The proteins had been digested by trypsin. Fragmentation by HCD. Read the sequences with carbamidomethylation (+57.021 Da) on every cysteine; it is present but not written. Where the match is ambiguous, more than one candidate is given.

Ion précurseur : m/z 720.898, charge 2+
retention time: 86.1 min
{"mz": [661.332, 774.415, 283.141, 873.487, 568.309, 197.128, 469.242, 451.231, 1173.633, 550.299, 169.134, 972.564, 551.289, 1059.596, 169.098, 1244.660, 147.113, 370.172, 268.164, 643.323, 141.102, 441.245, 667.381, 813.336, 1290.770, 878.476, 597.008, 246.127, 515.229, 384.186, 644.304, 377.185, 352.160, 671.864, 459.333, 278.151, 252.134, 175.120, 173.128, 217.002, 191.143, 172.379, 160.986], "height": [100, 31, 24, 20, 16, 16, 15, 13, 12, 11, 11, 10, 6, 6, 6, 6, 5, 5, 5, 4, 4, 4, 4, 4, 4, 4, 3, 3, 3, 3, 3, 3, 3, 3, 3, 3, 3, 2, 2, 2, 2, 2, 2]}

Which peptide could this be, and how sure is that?
VPANSVVIPGTQMK 99%

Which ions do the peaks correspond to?
141.10 int PA-CO
147.11 y(1)
169.10 int PA
169.13 a(2)
197.13 b(2)
268.16 b(3)
278.15 y(2)
283.14 int PAN
370.17 int PANS
384.19 int PGTQ
441.25 a(5)
451.23 b(5)-H2O
469.24 b(5)
515.23 int PGTQM
550.30 b(6)-H2O
551.29 b(6)-NH3
568.31 b(6)
643.32 y(6)-H2O
644.30 y(6)-NH3
661.33 y(6)
667.38 b(7)
774.42 y(7)
873.49 y(8)
972.56 y(9)
1059.60 y(10)
1173.63 y(11)
1244.66 y(12)

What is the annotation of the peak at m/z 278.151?
At m/z 278.151: y(2), corresponding to the last 2 residues (MK), charge 1+.

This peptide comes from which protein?
2,3,4,5-tetrahydropyridine-2,6-dicarboxylate N-succinyltransferase (AZI86_15055, A0A150WKK5, Bdellovibrio bacteriovorus), residues 221 to 234.